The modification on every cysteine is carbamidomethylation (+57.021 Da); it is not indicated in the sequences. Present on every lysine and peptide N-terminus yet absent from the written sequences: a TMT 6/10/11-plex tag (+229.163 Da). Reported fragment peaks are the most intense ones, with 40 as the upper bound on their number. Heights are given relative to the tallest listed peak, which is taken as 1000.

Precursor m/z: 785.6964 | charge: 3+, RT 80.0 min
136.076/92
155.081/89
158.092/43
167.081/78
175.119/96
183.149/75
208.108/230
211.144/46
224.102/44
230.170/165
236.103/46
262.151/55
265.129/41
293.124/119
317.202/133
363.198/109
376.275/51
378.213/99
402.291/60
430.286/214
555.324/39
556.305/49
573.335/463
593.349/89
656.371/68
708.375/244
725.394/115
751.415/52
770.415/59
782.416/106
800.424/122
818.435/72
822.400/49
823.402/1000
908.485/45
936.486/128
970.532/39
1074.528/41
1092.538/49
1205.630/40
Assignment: SIYDDISS(+79.97)PGLGST(+79.97)PLTSR - moderate; else SIYDDIS(+79.97)SPGLGST(+79.97)PLTSR - very weak
The doubt is over which residue is modified.
From protein: Nucleoporin NUP35 (NUP35, Q8NFH5)
Protein positions: 93-111
Species: Homo sapiens
Peak assignments for the first candidate: y1 at 175.119; y2 at 262.151; y3 at 363.198; y5 at 573.335; b1 at 317.202; b2 at 430.286; b3 at 593.349; b4 at 708.375; b5 at 823.402; b6 at 936.486; y1-NH3 at 158.092; y5-H2O at 555.324; y5-NH3 at 556.305; y6-H3PO4 at 656.371; y8-H3PO4 at 800.424; y10-H3PO4 at 970.532; b8-H3PO4 at 1092.538; a2 at 402.291; a6 at 908.485; internal PG at 155.081; internal PL-CO at 183.149; internal PL at 211.144; imm. Y at 136.076; cleaved tag at 230.170

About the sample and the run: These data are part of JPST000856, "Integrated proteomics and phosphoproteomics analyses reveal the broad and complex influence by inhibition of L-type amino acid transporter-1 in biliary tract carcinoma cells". The specimen is from Homo sapiens. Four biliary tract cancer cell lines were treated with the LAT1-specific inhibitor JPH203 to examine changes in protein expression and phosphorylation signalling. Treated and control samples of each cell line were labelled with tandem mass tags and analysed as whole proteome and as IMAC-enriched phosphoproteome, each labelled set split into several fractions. Recorded for this sample: strain: KKU-100; material: biliary tract cancer cells; extract: IMAC phosphopeptide enrichment. The enzyme used for digestion was trypsin. Data were collected on Q Exactive.